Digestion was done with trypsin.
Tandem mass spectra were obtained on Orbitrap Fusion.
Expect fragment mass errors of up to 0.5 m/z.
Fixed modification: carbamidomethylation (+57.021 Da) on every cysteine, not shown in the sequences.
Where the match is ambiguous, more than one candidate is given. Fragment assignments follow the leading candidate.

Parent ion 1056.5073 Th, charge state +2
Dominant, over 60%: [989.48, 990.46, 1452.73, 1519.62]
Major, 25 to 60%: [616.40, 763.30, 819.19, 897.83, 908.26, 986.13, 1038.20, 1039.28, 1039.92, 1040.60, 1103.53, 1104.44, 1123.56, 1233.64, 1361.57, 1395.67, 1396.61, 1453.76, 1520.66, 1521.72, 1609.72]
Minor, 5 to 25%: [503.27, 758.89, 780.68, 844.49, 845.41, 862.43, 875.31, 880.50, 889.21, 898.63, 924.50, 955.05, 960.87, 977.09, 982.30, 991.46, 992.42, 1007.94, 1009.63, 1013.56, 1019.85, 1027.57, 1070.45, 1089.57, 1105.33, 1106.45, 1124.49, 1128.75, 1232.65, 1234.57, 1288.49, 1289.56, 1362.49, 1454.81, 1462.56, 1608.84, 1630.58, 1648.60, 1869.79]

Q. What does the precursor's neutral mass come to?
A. It is 2111.000 Da, since (m/z − 1.00728) × 2 gives that value.

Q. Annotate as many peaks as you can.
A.
503.27	y4
616.40	y5
763.30	y6
989.48	y8
1103.53	y9
1232.65	y10
1361.57	y11
1462.56	y12
1519.62	y13
897.83	y15^2
880.50	b8
1123.56	b10
1609.72	b14
875.31	y7-NH3
862.43	b8-H2O
1106.45	b10-NH3
990.46	y8 13C
1124.49	b10 13C
1362.49	y11 13C
1520.66	y13 13C

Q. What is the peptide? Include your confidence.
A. FGIFQGTEENPEFLNDVR (secure, 99%)

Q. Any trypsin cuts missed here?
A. No.

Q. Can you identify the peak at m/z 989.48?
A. That's y8 at m/z 989.48, in other words the last 8 residues (PEFLNDVR), charge 1+.

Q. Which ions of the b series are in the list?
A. b8, b10 and b14.